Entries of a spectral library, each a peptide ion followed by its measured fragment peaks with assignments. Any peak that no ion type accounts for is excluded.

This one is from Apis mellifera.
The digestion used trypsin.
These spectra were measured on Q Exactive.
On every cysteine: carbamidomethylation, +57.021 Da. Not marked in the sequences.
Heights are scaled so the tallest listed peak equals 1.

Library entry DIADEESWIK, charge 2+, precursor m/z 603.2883
  '129.102' '0.21' "y1-H2O"
  '130.086' '0.08' "y1-NH3"
  '147.113' '0.14' "y1"
  '187.070' '0.03' "AD internal"
  '201.123' '1.00' "a2"
  '217.083' '0.02' "ES internal"
  '229.118' '0.16' "b2"
  '245.078' '0.03' "DE internal"
  '260.199' '0.07' "y2"
  '274.117' '0.03' "SW internal"
  '446.273' '0.10' "y3"
  '461.150' '0.03' "DEES internal"
  '533.304' '0.09' "y4"
  '662.350' '0.05' "y5"
  '791.390' '0.05' "y6"
  '906.414' '0.12' "y7"
  '977.457' '0.27' "y8"
Confidence: 0.99

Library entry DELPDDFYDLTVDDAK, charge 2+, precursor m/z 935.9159
  '120.081' '0.20' "imm(F)"
  '129.102' '0.27' "y1-H2O"
  '130.086' '0.09' "y1-NH3"
  '136.075' '0.25' "imm(Y)"
  '147.112' '0.22' "y1"
  '183.149' '0.10' "LP-CO internal"
  '185.092' '0.09' "PD-CO internal"
  '197.128' '0.18' "LT-H2O internal"
  '211.144' '0.08' "LP internal"
  '213.086' '0.09' "PD internal"
  '215.139' '0.06' "LT internal"
  '217.082' '0.49' "a2"
  '218.149' '0.23' "y2"
  '245.077' '1.00' "b2"
  '326.170' '0.07' "LPD internal"
  '328.111' '0.40' "PDD internal"
  '448.198' '0.16' "y4"
  '475.181' '0.11' "PDDF internal"
  '547.269' '0.10' "y5"
  '648.312' '0.33' "y6"
  '753.265' '0.25' "PDDFYD internal"
  '761.396' '0.25' "y7"
  '876.425' '0.39' "y8"
  '1039.478' '0.41' "y9"
  '1186.549' '0.13' "y10"
  '1301.584' '0.14' "y11"
  '1416.623' '0.27' "y12"
  '1513.653' '0.27' "y13"
Confidence: 0.99

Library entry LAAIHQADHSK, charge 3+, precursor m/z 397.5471
  '110.072' '0.72' "imm(H)"
  '129.103' '1.00' "y1-H2O"
  '130.087' '0.24' "y1-NH3"
  '147.113' '0.28' "y1"
  '157.134' '0.26' "a2"
  '185.129' '0.09' "b2"
  '234.145' '0.14' "y2"
  '322.187' '0.07' "AIH internal"
  '411.697' '0.22' "y7^2"
  '452.190' '0.16' "HQAD internal"
  '557.265' '0.13' "y5"
  '667.312' '0.13' "y6-H2O"
  '668.301' '0.15' "y6-NH3"
  '685.331' '0.17' "y6"
  '822.384' '0.17' "y7"
Confidence: 0.99

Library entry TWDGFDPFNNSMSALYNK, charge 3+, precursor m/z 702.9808
  '120.081' '1.00' "imm(F)"
  '129.102' '0.59' "y1-H2O"
  '130.086' '0.28' "y1-NH3"
  '136.076' '0.72' "imm(Y)"
  '147.113' '0.35' "y1"
  '159.092' '0.29' "imm(W)"
  '260.139' '0.34' "a2"
  '261.157' '0.26' "y2"
  '288.133' '0.13' "b2"
  '403.163' '0.09' "b3"
  '424.215' '0.11' "y3"
  '537.294' '0.10' "y4"
  '608.343' '0.10' "y5"
  '695.367' '0.18' "y6"
  '913.427' '0.09' "y8"
Confidence: 0.99